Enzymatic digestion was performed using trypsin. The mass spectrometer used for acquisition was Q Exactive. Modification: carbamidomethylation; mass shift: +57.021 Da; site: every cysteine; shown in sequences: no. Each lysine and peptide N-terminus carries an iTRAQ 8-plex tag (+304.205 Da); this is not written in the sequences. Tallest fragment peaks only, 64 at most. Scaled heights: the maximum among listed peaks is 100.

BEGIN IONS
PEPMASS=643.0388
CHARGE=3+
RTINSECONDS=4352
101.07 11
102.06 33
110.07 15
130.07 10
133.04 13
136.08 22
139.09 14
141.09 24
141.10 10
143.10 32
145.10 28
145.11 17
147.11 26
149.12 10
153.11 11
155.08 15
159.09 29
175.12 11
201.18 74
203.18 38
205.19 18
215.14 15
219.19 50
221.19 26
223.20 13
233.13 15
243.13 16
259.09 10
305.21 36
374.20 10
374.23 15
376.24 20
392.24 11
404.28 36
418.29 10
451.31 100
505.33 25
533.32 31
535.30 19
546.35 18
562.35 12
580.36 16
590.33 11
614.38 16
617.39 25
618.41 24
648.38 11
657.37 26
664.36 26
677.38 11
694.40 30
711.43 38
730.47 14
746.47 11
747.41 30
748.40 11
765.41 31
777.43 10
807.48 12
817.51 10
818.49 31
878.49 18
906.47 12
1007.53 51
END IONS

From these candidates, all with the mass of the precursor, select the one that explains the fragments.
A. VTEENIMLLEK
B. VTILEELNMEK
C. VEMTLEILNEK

The answer is C. b and y ions matched to peaks: 4 for A, 5 for B and 10 for C.

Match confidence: 0.99
Peak annotations: y1 (451.31), y2 (580.36), y3 (694.40), y4 (807.48), b1 (404.28), b2 (533.32), b3 (664.36), b4 (765.41), b5 (878.49), b6 (1007.53), y2-H2O (562.35), y3-NH3 (677.38), a2 (505.33), imm E (102.06), whole tag (305.21)